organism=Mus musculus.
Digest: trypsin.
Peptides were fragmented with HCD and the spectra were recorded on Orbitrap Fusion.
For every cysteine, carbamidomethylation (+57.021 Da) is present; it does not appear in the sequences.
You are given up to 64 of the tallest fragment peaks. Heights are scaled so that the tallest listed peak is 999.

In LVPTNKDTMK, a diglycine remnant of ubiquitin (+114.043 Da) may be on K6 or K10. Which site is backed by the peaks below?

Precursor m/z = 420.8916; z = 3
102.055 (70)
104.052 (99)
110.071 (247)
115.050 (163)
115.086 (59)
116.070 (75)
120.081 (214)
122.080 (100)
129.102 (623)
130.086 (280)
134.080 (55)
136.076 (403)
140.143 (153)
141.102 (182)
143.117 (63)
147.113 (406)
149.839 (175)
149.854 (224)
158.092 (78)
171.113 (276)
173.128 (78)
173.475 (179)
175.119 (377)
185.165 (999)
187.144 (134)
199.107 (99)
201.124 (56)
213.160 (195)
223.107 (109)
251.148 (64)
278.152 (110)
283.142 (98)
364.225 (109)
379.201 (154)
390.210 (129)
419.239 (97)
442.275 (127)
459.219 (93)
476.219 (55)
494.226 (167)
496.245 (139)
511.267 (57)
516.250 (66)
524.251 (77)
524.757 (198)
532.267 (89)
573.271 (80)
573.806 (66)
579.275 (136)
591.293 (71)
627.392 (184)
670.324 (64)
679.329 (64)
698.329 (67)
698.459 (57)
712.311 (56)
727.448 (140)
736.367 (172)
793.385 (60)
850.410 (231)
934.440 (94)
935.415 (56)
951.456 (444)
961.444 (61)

A fit to y1 at 147.113, y3 at 379.201 and y4 at 494.226 is obtained with K6 and not with K10. K6 is the site: LVPTNK[GG]DTMK.

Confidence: near certain
Peaks accounted for: 104.052: imm. M; 129.102: y1-H2O; 130.086: y1-NH3; 147.113: y1; 185.165: a2; 213.160: b2; 278.152: y2; 379.201: y3; 459.219: int. K[GG]DT; 476.219: y4-H2O; 494.226: y4; 516.250: y8-NH3^2; 524.757: y8^2; 736.367: y5; 850.410: y6; 951.456: y7